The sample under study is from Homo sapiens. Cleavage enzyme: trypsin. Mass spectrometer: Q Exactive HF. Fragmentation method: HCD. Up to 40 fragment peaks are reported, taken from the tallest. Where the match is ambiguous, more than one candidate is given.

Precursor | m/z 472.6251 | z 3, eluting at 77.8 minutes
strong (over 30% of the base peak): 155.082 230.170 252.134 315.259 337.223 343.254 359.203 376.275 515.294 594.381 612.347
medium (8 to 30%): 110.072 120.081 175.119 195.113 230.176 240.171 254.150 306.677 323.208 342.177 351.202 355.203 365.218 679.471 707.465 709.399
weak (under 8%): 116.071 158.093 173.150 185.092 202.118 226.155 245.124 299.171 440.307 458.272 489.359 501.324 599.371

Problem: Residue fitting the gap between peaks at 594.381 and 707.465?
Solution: The spacing comes out at 113.084. That corresponds to leucine or isoleucine (L/I), residue mass 113.084.

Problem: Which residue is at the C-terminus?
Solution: R, arginine.

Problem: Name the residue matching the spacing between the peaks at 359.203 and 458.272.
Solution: They sit 99.069 apart, and that matches valine (V) (residue mass 99.068).

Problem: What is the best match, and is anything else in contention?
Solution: (+229.16)-IPPGIPPGVPSR 99%

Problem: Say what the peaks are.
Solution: {"internal PG": 155.082, "y1-NH3": 158.093, "y1": 175.119, "internal PS": 185.092, "internal PP": 195.113, "cleaved tag": 230.170, "y2-NH3": 245.124, "internal PPG": 252.134, "internal PGV": 254.150, "y6^2": 306.677, "a1": 315.259, "y3-NH3": 342.177, "b1": 343.254, "internal PPGV": 351.202, "y7^2": 355.203, "y3": 359.203, "internal PPGI": 365.218, "b2": 440.307, "y4": 458.272, "y5": 515.294, "b4": 594.381, "y6": 612.347, "a5": 679.471, "b5": 707.465, "y7": 709.399}

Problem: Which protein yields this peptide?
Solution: Dynamin-2 (DNM2, P50570), residues 838 to 849.

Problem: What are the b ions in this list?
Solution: b1, b2, b4 and b5.

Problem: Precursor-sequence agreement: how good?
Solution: Theoretical m/z 472.6239; mass error +2.5 ppm.

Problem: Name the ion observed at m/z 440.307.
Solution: What appears at m/z 440.307 is b2, namely the first 2 residues (IP), charge 1+.